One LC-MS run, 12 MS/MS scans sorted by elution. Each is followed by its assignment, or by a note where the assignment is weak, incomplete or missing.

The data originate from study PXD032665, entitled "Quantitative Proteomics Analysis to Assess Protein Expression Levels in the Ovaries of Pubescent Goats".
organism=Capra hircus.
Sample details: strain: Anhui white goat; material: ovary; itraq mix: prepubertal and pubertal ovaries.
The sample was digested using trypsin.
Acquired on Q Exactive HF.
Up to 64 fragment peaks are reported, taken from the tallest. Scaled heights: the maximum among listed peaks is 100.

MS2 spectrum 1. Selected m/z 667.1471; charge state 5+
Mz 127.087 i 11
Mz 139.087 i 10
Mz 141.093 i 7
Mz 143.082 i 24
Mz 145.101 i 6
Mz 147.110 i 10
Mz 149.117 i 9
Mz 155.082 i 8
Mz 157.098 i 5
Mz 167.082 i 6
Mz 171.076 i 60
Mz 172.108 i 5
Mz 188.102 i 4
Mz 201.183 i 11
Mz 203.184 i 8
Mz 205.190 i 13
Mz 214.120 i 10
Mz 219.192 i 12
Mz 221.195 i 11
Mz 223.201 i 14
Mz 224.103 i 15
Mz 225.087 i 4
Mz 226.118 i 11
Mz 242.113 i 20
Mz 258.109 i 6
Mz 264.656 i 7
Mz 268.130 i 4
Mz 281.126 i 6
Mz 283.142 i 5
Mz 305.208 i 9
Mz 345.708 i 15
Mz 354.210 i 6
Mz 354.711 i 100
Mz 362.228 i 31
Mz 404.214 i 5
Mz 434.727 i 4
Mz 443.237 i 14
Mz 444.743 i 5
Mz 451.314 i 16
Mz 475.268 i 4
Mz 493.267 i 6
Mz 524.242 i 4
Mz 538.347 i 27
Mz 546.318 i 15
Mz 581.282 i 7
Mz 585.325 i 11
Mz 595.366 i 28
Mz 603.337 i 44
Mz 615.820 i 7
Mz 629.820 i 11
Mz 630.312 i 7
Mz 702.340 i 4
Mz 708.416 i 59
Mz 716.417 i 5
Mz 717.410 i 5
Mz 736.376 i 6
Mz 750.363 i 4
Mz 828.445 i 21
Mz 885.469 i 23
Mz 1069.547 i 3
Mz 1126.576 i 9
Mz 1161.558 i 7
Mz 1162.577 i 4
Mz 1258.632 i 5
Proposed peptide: (+304.21)-GPSGPQGPSGPP(+15.99)GP(+15.99)K(+304.21)GNSGEP(+15.99)GAP(+15.99)GSK(+304.21)
Probability: 15%
Runners-up: (+304.21)-GPSGPQGPSGP(+15.99)P(+15.99)GPK(+304.21)GNSGEP(+15.99)GAP(+15.99)GSK(+304.21) [15%]
Too few site-determining ions to place the modification firmly.
Matched peaks, assuming the first: 354.711 -> y4²⁺; 171.076 -> int. P(+15.99)G; 708.416 -> y4; 603.337 -> b4; 362.228 -> b1; 595.366 -> y3; 538.347 -> y2; 143.082 -> int. P(+15.99)G-CO; 885.469 -> b7; 828.445 -> b6; 242.113 -> int. PSG; 451.314 -> y1; 224.103 -> int. PSG-H2O; 345.708 -> y4-H2O²⁺; 546.318 -> b3; 226.118 -> int. PQ; 127.087 -> int. GP-CO; 585.325 -> b4-H2O; 305.208 -> intact tag; 1126.576 -> b10; 155.082 -> int. GP; 258.109 -> int. P(+15.99)GS; 716.417 -> int. P(+15.99)GP(+15.99)K(+304.21); 475.268 -> y7²⁺; 524.242 -> int. PSGPQG; 1069.547 -> b9

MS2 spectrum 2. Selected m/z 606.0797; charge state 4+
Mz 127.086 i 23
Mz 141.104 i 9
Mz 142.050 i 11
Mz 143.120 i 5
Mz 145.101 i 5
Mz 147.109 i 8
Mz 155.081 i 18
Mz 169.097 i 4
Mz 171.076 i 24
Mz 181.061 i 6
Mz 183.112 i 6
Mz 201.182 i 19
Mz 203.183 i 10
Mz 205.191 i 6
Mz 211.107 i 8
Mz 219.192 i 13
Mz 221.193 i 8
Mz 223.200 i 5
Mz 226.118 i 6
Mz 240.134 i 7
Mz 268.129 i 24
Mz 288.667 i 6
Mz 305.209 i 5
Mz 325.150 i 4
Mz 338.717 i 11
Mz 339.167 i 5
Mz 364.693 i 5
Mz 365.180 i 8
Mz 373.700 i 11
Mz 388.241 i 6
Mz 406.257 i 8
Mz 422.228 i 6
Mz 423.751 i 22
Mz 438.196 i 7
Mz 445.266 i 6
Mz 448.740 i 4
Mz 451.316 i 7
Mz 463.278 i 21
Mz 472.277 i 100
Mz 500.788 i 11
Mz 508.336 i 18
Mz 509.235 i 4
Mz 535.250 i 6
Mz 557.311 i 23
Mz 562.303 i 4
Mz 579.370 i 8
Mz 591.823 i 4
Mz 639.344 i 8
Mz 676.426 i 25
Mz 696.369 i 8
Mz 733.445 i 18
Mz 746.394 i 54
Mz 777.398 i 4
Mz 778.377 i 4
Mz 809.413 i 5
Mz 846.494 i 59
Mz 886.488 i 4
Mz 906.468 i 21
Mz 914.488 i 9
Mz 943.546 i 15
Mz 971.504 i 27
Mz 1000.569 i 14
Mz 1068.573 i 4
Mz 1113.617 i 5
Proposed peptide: (+304.21)-VGPP(+15.99)GPSGNAGPP(+15.99)GPP(+15.99)GPAGK(+304.21)
Probability: 35%
Runners-up: none
Matched peaks: 472.277 -> y7²⁺; 846.494 -> y6; 676.426 -> y4; 171.076 -> int. P(+15.99)G; 268.129 -> int. GPP(+15.99); 127.086 -> int. GP-CO; 557.311 -> y9²⁺; 423.751 -> y6²⁺; 508.336 -> y2; 155.081 -> int. GP; 733.445 -> y5; 943.546 -> y7; 1000.569 -> y8; 500.788 -> y8²⁺; 338.717 -> y4²⁺; 211.107 -> int. PP(+15.99); 579.370 -> y3; 365.180 -> int. PP(+15.99)GP; 438.196 -> int. P(+15.99)GPP(+15.99)G; 451.316 -> y1; 535.250 -> int. PP(+15.99)GPP(+15.99)G; 226.118 -> int. AGP; 183.112 -> int. PP(+15.99)-CO; 305.209 -> intact tag; 1113.617 -> y9; 339.167 -> int. AGPP(+15.99); 325.150 -> int. GPP(+15.99)G; 509.235 -> int. PP(+15.99)GPSG; 169.097 -> int. PA

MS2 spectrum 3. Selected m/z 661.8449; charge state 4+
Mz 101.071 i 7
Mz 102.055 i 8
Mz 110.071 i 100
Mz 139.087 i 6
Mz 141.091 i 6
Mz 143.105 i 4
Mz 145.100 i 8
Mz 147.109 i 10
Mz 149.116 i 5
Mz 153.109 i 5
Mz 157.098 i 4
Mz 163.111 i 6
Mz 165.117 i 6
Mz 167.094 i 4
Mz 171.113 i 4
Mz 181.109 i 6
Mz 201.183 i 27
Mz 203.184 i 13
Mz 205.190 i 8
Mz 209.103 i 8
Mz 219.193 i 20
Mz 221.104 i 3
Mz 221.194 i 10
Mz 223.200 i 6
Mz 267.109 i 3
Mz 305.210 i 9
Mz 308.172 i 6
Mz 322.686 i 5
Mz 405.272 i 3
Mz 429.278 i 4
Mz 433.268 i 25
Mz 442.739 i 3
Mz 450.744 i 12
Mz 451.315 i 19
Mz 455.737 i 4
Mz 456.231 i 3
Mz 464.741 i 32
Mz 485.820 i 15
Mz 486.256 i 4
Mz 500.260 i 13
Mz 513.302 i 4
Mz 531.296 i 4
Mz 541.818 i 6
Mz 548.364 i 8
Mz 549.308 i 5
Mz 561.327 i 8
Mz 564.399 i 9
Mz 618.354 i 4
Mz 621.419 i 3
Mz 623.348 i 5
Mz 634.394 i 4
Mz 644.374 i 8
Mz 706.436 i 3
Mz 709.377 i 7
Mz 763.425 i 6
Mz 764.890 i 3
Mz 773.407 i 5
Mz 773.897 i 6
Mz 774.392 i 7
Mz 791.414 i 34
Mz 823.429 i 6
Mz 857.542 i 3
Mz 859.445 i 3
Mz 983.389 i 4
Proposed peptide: (+304.21)-QQTEHAVEGDC(+57.02)DIH(+57.02)VLK(+304.21)
Probability: 70%
Runners-up: none
Matched peaks: 110.071 -> imm. H; 791.414 -> b4; 464.741 -> b5²⁺; 433.268 -> b1; 451.315 -> y1; 485.820 -> y5²⁺; 500.260 -> b6²⁺; 564.399 -> y2; 305.210 -> intact tag; 209.103 -> int. HA; 561.327 -> b2; 644.374 -> b3-H2O; 102.055 -> imm. E; 101.071 -> imm. Q; 774.392 -> b4-NH3; 709.377 -> y9²⁺; 308.172 -> int. IH(+57.02); 773.897 -> y10²⁺; 823.429 -> y11²⁺; 763.425 -> a4; 181.109 -> int. HA-CO; 773.407 -> b4-H2O; 623.348 -> y7²⁺; 429.278 -> y4²⁺; 455.737 -> b5-H2O²⁺; 171.113 -> int. AV; 857.542 -> y4; 405.272 -> a1; 456.231 -> b5-NH3²⁺; 764.890 -> y10-H2O²⁺; 267.109 -> int. EH

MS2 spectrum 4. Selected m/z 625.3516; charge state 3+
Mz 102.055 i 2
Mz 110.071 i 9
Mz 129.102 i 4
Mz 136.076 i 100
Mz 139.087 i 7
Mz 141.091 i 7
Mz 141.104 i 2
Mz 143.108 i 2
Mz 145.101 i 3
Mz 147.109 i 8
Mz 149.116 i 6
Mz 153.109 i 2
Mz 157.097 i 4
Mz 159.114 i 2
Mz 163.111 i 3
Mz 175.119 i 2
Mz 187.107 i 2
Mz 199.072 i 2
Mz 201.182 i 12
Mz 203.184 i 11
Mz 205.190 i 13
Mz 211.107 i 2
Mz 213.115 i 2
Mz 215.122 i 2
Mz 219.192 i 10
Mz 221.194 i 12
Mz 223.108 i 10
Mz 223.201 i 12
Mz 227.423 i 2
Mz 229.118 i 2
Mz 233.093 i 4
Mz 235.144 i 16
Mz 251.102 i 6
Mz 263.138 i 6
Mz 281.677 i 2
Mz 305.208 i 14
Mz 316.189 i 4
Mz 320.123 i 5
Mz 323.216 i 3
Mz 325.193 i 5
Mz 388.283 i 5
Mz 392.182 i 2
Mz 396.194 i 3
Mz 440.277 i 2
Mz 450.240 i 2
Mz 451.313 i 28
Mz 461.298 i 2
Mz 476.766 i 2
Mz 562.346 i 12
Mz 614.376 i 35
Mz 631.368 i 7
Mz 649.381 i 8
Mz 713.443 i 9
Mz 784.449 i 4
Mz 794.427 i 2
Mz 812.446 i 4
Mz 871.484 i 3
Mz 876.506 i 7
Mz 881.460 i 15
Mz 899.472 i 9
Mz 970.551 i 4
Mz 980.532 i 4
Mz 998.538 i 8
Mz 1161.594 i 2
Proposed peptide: K(+304.21)ESYSVYVYK(+304.21)
Probability: 70%
Runners-up: (+304.21)-KESYSVYVYK(+304.21) [25%]
Too few site-determining ions to place the modification firmly.
Matched peaks, assuming the first: 136.076 -> imm. Y; 614.376 -> y2; 451.313 -> y1; 235.144 -> int. VY-CO; 881.460 -> b5-H2O; 562.346 -> b2; 223.108 -> int. SY-CO; 713.443 -> y3; 899.472 -> b5; 649.381 -> b3; 998.538 -> b6; 631.368 -> b3-H2O; 876.506 -> y4; 251.102 -> int. SY; 263.138 -> int. VY; 325.193 -> b3²⁺; 980.532 -> b6-H2O; 233.093 -> int. SY-H2O; 316.189 -> b3-H2O²⁺; 812.446 -> b4; 784.449 -> a4; 970.551 -> a6; 1161.594 -> b7; 281.677 -> b2²⁺; 159.114 -> int. SV-CO; 794.427 -> b4-H2O; 102.055 -> imm. E; 450.240 -> b5²⁺; 187.107 -> int. SV

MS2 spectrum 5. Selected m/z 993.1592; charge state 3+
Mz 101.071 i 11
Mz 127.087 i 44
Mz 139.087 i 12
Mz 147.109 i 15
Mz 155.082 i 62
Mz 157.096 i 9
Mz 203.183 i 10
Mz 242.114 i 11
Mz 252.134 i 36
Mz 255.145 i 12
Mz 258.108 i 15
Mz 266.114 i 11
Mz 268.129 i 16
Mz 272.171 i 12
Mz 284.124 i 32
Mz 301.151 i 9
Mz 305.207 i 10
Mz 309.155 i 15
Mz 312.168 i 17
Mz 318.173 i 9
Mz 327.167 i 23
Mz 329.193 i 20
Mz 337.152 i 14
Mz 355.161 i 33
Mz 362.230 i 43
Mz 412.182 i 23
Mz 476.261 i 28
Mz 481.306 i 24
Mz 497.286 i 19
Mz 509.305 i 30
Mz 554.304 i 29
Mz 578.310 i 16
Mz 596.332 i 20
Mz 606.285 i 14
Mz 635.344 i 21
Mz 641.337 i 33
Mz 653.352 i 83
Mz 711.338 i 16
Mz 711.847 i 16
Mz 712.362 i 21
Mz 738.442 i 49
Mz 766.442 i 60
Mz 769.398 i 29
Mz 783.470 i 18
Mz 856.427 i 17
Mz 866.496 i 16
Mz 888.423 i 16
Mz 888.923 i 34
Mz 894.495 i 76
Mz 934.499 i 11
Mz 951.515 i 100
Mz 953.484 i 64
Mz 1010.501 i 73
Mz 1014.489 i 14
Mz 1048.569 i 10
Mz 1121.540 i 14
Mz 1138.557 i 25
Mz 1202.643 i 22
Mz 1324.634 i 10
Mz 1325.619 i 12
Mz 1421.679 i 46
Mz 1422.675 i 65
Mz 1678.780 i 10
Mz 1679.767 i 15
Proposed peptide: (+304.21)-GFSGLQGPPGPP(+15.99)GSPGEQGPSGASGPAGPR
Probability: 70%
Runners-up: none
Matched peaks: 951.515 -> b7; 653.352 -> b4; 894.495 -> b6; 1010.501 -> y12; 1422.675 -> y16 M+1; 953.484 -> y11; 155.082 -> int. GP; 766.442 -> b5; 738.442 -> a5; 1421.679 -> y16; 127.087 -> int. GP-CO; 362.230 -> b1; 252.134 -> int. GPP; 888.923 -> y20²⁺ M+1; 355.161 -> int. PP(+15.99)GS; 641.337 -> y7; 284.124 -> int. PGE; 509.305 -> b2; 769.398 -> y9; 554.304 -> y6; 1138.557 -> y13; 481.306 -> a2; 412.182 -> int. PGEQ; 1202.643 -> b10; 635.344 -> b4-H2O; 712.362 -> y8; 596.332 -> b3; 329.193 -> y3; 497.286 -> y5; 856.427 -> y10; 312.168 -> y3-NH3; 711.847 -> y16²⁺ M+1; 268.129 -> int. GPP(+15.99); 888.423 -> y20²⁺; 711.338 -> y16²⁺; 309.155 -> int. GPPG; 258.108 -> int. EQ; 1121.540 -> y13-NH3; 255.145 -> y2-NH3; 272.171 -> y2; 101.071 -> imm. Q; 242.114 -> int. GSP; 266.114 -> int. PGE-H2O; 934.499 -> b7-NH3; 1048.569 -> b8; 1324.634 -> y15; 1678.780 -> y19

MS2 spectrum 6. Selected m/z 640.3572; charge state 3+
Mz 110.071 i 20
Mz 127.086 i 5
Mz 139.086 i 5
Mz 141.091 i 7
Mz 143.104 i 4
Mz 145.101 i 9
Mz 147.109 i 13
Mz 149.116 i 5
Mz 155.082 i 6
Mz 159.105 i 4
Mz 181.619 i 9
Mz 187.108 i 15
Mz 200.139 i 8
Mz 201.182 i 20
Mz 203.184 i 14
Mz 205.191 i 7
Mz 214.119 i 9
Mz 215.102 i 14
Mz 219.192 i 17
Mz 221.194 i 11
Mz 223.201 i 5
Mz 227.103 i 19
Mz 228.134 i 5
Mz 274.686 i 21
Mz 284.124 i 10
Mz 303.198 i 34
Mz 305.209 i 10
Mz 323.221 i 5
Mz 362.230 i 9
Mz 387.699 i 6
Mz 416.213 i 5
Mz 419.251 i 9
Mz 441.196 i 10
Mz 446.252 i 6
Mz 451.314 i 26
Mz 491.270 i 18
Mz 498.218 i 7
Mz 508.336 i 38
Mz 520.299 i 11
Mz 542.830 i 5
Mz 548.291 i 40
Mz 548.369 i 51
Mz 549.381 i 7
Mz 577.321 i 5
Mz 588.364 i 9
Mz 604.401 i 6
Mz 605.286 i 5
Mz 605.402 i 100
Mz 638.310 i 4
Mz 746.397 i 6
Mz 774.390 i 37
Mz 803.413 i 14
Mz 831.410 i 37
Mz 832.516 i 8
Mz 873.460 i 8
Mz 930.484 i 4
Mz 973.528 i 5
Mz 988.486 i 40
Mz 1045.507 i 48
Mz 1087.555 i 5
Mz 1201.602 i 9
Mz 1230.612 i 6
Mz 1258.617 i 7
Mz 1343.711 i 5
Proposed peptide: no peptide assigned

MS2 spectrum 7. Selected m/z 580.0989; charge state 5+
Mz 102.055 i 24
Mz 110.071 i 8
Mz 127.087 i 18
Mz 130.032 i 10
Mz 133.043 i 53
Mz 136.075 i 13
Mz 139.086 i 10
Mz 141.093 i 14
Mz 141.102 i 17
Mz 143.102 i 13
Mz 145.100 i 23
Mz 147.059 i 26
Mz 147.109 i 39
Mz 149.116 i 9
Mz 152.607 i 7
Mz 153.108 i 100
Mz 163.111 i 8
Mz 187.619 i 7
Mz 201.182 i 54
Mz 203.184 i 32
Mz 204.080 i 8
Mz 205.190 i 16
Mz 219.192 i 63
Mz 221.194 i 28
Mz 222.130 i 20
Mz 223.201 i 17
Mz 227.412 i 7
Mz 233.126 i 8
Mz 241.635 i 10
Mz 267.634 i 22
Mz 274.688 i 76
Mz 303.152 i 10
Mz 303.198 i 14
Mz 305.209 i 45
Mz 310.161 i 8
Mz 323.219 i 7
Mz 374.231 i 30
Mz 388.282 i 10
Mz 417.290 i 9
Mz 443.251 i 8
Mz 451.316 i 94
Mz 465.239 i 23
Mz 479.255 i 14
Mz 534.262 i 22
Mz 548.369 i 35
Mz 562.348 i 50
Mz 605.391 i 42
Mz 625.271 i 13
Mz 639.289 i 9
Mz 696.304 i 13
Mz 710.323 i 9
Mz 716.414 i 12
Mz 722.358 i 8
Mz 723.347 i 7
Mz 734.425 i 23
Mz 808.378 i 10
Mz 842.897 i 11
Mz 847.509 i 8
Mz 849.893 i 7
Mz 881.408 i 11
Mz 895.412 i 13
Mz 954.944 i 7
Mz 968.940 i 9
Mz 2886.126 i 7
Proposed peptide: unassigned

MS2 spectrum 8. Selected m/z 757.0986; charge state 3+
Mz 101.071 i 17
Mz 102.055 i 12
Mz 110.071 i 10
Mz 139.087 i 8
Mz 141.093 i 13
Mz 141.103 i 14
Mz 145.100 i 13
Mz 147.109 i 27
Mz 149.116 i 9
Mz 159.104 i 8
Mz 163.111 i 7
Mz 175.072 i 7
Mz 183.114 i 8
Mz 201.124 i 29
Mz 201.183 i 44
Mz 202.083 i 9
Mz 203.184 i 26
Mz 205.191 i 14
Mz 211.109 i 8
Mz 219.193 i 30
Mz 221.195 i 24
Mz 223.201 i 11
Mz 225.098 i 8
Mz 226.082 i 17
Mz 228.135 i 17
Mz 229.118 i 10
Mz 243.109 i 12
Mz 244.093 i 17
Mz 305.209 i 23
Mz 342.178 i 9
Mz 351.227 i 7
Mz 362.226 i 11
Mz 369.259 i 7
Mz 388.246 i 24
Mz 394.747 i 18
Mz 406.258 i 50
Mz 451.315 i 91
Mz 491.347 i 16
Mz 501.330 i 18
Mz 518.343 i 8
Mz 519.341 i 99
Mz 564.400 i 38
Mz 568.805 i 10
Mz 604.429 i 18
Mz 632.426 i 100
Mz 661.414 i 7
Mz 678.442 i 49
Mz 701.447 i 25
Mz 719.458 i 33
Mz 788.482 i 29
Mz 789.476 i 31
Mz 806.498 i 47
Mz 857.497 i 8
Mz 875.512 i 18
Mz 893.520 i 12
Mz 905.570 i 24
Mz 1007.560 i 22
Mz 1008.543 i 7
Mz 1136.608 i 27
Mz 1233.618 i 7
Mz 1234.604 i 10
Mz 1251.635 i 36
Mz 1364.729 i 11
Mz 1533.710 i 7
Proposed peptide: (+304.21)-TLISSSNEN(+0.98)LVQNLK(+304.21)
Probability: 99%
Runners-up: none
Molecular formula: C84[13C]14H169N25[15N]2O33; Calculated mass: 2268.2787 Da; Taxon: Capra hircus
Matched peaks: 632.426 -> b3; 519.341 -> b2; 451.315 -> y1; 406.258 -> b1; 678.442 -> y3; 806.498 -> b5; 564.400 -> y2; 1251.635 -> b9; 719.458 -> b4; 789.476 -> y4-NH3; 788.482 -> b5-H2O; 201.124 -> int. IS; 1136.608 -> b8; 701.447 -> b4-H2O; 905.570 -> y5; 305.209 -> intact tag; 1007.560 -> b7; 501.330 -> b2-H2O; 604.429 -> a3; 875.512 -> b6-H2O; 226.082 -> int. NE-H2O; 101.071 -> imm. Q; 244.093 -> int. NE; 228.135 -> int. VQ; 491.347 -> a2; 893.520 -> b6; 243.109 -> int. QN; 102.055 -> imm. E; 1364.729 -> b10; 1234.604 -> b9-NH3; 229.118 -> int. N(+0.98)L; 202.083 -> int. SN; 342.178 -> int. VQN; 183.114 -> int. IS-H2O; 175.072 -> int. SS; 1233.618 -> b9-H2O; 661.414 -> y3-NH3

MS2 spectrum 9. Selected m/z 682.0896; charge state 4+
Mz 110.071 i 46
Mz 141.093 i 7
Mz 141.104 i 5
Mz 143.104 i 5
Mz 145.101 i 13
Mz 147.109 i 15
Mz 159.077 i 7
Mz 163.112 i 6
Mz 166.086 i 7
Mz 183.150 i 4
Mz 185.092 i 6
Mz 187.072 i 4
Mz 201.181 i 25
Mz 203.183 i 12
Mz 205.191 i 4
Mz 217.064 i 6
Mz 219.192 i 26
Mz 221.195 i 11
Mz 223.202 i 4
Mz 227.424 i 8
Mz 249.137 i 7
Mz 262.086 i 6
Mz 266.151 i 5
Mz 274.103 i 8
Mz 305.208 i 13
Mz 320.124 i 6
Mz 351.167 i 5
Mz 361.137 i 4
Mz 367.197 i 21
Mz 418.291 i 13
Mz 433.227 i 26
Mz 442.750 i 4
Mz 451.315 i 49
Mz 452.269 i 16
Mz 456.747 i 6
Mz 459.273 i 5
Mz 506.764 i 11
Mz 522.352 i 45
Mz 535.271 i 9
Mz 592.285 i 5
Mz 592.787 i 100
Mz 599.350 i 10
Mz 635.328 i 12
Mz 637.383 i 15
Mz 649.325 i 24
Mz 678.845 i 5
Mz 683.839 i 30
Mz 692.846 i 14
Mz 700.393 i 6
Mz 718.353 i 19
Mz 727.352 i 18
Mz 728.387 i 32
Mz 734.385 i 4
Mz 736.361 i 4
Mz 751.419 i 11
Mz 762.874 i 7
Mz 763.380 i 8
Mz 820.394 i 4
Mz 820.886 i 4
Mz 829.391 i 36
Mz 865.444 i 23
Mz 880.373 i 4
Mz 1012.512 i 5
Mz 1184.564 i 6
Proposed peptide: (+304.21)-FFEHFGDLSSADAVM(+15.99)NN(+0.98)AK(+304.21)
Probability: 95%
Runners-up: none
Molecular formula: C107[13C]14H181N29[15N]2O38S; Calculated mass: 2724.3315 Da
Matched peaks: 592.787 -> b7²⁺; 451.315 -> y1; 110.071 -> imm. H; 522.352 -> y2; 829.391 -> b12²⁺; 728.387 -> b3; 683.839 -> b9-H2O²⁺; 433.227 -> b4²⁺; 649.325 -> b8²⁺; 865.444 -> b4; 727.352 -> b10-H2O²⁺; 637.383 -> y3; 692.846 -> b9²⁺; 506.764 -> b5²⁺; 751.419 -> y4; 599.350 -> b2; 535.271 -> b6²⁺; 274.103 -> int. SAD; 763.380 -> b11-H2O²⁺ M+1; 762.874 -> b11-H2O²⁺; 159.077 -> int. SA; 1184.564 -> b7; 262.086 -> int. M(+15.99)N; 700.393 -> a3; 320.124 -> int. FGD; 1012.512 -> b5; 187.072 -> int. AD; 736.361 -> b10²⁺; 820.394 -> b12-H2O²⁺; 734.385 -> y4-NH3

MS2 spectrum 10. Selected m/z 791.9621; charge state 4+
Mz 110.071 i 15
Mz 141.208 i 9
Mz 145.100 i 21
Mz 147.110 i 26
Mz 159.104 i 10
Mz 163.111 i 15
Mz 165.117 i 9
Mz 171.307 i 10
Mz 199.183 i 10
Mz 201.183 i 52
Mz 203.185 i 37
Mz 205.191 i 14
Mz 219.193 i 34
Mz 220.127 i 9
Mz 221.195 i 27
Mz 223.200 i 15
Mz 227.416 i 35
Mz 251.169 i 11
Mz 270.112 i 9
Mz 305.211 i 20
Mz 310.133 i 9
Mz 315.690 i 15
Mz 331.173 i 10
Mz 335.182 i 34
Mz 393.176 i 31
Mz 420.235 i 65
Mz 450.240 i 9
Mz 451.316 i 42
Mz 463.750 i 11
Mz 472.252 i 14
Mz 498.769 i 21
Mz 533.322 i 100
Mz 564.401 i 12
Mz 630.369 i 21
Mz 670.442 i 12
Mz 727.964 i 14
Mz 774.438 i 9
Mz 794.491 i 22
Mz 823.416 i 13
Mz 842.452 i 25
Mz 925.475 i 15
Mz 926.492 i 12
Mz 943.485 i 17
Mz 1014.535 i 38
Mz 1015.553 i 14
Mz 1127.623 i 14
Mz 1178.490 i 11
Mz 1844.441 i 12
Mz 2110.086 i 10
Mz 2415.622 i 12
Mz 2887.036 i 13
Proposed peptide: (+304.21)-DLPPDTALLDLQNNK(+304.21)ITEIK(+304.21) as its M+1 isotope
Probability: 70%
Runners-up: (+304.21)-DLPPDTALLDLQNN(+0.98)K(+304.21)ITEIK(+304.21) [25%]
Deamidation and a 13C precursor both add about 1 Da.
Matched peaks, assuming the first: 533.322 -> b2; 420.235 -> b1; 451.316 -> y1; 1014.535 -> b7; 842.452 -> b5; 794.491 -> y4; 630.369 -> b3; 305.211 -> intact tag; 943.485 -> b6; 925.475 -> b6-H2O; 1127.623 -> b8; 670.442 -> y6²⁺; 564.401 -> y2

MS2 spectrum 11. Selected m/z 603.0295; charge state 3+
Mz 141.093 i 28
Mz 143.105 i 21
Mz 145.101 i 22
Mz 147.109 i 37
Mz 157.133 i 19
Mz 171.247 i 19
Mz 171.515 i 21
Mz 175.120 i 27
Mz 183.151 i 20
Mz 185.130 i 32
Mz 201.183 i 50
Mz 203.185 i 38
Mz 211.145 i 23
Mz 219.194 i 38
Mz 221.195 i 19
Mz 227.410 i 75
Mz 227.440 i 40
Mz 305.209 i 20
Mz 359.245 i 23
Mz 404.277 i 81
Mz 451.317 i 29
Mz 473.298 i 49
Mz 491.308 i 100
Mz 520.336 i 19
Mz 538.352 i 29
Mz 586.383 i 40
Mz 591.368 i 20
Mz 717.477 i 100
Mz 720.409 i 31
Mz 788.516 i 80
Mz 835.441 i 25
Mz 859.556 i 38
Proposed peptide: (+304.21)-VSILAAIDEAS(-18.01)K(+304.21)
Probability: 85%
Runners-up: none
Molecular formula: C67[13C]14H139N19[15N]2O24; Calculated mass: 1806.0712 Da
Matched peaks: 717.477 -> b4; 491.308 -> b2; 404.277 -> b1; 788.516 -> b5; 473.298 -> b2-H2O; 586.383 -> b3-H2O; 859.556 -> b6; 720.409 -> y4; 451.317 -> y1; 835.441 -> y5; 591.368 -> y3; 305.209 -> intact tag; 520.336 -> y2

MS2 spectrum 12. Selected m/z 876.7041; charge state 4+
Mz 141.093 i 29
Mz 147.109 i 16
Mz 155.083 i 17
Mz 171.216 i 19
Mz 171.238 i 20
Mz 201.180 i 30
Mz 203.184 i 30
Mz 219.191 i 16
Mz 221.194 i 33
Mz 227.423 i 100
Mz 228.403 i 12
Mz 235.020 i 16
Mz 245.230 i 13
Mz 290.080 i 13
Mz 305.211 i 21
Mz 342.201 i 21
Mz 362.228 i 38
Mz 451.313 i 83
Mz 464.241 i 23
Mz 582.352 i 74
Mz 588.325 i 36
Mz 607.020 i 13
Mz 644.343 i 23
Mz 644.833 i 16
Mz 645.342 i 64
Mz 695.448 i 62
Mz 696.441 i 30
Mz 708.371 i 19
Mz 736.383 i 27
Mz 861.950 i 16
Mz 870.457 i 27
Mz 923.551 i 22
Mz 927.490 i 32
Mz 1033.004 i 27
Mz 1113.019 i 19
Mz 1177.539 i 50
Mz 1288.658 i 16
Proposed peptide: (+304.21)-GPEGPQGPPGHVGPPGPDEC(+57.02)EILDIIMK(+304.21) as its M+2 isotope
Probability: 90%
Runners-up: none
Molecular formula: C140[13C]14H245N39[15N]2O47S2; Calculated mass: 3500.7893 Da; Taxon: Capra hircus
Matched peaks: 451.313 -> y1; 582.352 -> y2; 645.342 -> b4; 695.448 -> y3; 362.228 -> b1; 588.325 -> b3; 927.490 -> b7; 736.383 -> b13²⁺; 870.457 -> b6; 923.551 -> y5; 342.201 -> int. ILD; 305.211 -> intact tag; 861.950 -> b16²⁺; 290.080 -> int. EC(+57.02)